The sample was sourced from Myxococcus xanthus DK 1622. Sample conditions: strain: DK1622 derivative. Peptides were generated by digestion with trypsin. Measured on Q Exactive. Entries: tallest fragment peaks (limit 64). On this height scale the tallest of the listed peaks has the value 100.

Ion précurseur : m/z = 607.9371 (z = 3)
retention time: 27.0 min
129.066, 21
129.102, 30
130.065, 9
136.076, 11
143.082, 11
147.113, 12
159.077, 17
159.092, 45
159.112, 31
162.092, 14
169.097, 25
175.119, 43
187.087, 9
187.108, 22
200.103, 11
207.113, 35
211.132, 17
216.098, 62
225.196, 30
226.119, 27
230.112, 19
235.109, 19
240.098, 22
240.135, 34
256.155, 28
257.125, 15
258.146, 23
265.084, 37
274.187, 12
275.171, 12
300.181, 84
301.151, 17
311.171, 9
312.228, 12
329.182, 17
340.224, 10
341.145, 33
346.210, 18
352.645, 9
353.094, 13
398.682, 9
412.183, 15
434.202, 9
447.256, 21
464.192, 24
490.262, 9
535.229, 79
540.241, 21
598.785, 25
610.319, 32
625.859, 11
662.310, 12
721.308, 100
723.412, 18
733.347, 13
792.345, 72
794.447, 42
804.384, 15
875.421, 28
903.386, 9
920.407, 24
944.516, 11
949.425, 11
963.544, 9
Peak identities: {"159.09": "imm. W", "175.12": "y1", "207.11": "a2", "235.11": "b2", "341.15": "int(PQD)", "352.65": "y5-NH3^2", "412.18": "int(PQDA)", "464.19": "y3", "535.23": "y4", "540.24": "int(PQDAQ)", "721.31": "y5", "792.35": "y6", "903.39": "y7-NH3", "920.41": "y7"}
Proposed peptide: FSPQDAQQQAWAC(cam)ER
Reliability: 0.99
Modifications: carbamidomethylation on C13 | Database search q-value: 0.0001 | Protein's organism: Myxococcus xanthus | Residues the ladder does not order: F1-S2, P3-Q8, C13-E14